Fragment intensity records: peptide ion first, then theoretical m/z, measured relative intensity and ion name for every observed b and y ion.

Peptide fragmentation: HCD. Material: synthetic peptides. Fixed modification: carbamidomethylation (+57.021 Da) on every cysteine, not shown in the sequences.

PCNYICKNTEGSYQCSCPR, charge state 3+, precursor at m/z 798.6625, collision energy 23
258.091 / 307 b2
272.172 / 222 y2
525.728 / 206 b8 2+
535.197 / 340 b4
640.774 / 852 b10 2+
648.281 / 339 b5
679.265 / 792 y5
712.800 / 226 b12 2+
794.332 / 753 b13 2+
807.324 / 791 y6
808.312 / 263 b6
858.361 / 269 b14 2+
873.853 / 999 y14 2+
930.395 / 494 y15 2+
970.387 / 258 y7
1011.927 / 297 y16 2+
1068.948 / 969 y17 2+
1114.440 / 804 y9
1148.964 / 299 y18 2+

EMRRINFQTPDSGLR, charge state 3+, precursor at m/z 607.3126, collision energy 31
175.119 / 319 y1
287.150 / 40 b4 2+
288.203 / 19 y2
322.672 / 147 y6 2+
400.713 / 40 b6 2+
432.257 / 856 y4
474.248 / 72 b7 2+
538.277 / 66 b8 2+
547.283 / 56 y5
588.801 / 94 b9 2+
637.327 / 29 b10 2+
644.336 / 428 y6
694.841 / 999 b11 2+
702.373 / 52 y12 2+
738.357 / 28 b12 2+
745.384 / 181 y7
766.867 / 198 b13 2+
800.420 / 26 b6
823.409 / 142 b14 2+
873.442 / 33 y8

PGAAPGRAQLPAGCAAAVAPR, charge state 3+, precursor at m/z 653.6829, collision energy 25
155.081 / 126 b2
175.119 / 15 y1
226.119 / 282 b3
272.172 / 33 y2
297.156 / 387 b4
304.169 / 17 b7 2+
343.209 / 85 y3
394.208 / 10 b5
403.717 / 101 b9 2+
408.213 / 37 y8 2+
436.724 / 10 y9 2+
442.277 / 79 y4
460.259 / 325 b10 2+
508.785 / 77 b11 2+
513.314 / 139 y5
520.769 / 433 y11 2+
544.304 / 113 b12 2+
572.815 / 61 b13 2+
577.311 / 52 y12 2+
584.352 / 170 y6
607.331 / 26 b7
652.830 / 116 b14 2+
655.389 / 134 y7
688.349 / 93 b15 2+
723.867 / 96 b16 2+
759.386 / 78 b17 2+
783.420 / 48 y16 2+
806.427 / 56 b9
808.920 / 44 b18 2+
815.419 / 68 y8
831.946 / 999 y17 2+
844.438 / 14 b19 2+
867.465 / 310 y18 2+
872.441 / 162 y9
902.984 / 178 y19 2+
919.511 / 217 b10
931.494 / 341 y20 2+
943.478 / 66 y10
1040.531 / 190 y11
1087.601 / 23 b12
1144.622 / 19 b13

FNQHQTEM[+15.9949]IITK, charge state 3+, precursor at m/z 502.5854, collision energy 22
147.113 / 75 y1
237.668 / 4 y4 2+
248.160 / 135 y2
262.119 / 248 b2
264.122 / 17 b4 2+
311.186 / 45 y5 2+
328.151 / 90 b5 2+
361.245 / 95 y3
375.707 / 16 y6 2+
378.675 / 69 b6 2+
390.177 / 19 b3
426.231 / 29 y7 2+
443.196 / 138 b7 2+
474.329 / 105 y4
490.260 / 65 y8 2+
516.714 / 145 b8 2+
527.236 / 59 b4
558.790 / 183 y9 2+
573.256 / 72 b9 2+
621.364 / 230 y5
622.819 / 457 y10 2+
629.798 / 21 b10 2+
655.295 / 26 b5
679.840 / 999 y11 2+
750.407 / 97 y6
756.342 / 13 b6
851.454 / 76 y7
885.385 / 22 b7
979.513 / 26 y8
1032.420 / 18 b8
1116.572 / 7 y9
1145.504 / 9 b9

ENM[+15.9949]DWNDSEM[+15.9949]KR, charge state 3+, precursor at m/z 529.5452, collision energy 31
175.119 / 550 y1
225.628 / 96 y3 2+
244.093 / 166 b2
290.150 / 40 y4 2+
303.214 / 94 y2
333.666 / 720 y5 2+
391.179 / 274 y6 2+
448.201 / 999 y7 2+
450.249 / 215 y3
541.240 / 720 y8 2+
579.292 / 236 y4
598.754 / 762 y9 2+
666.324 / 382 y5
672.271 / 425 y10 2+
729.293 / 55 y11 2+
781.351 / 252 y6
895.394 / 305 y7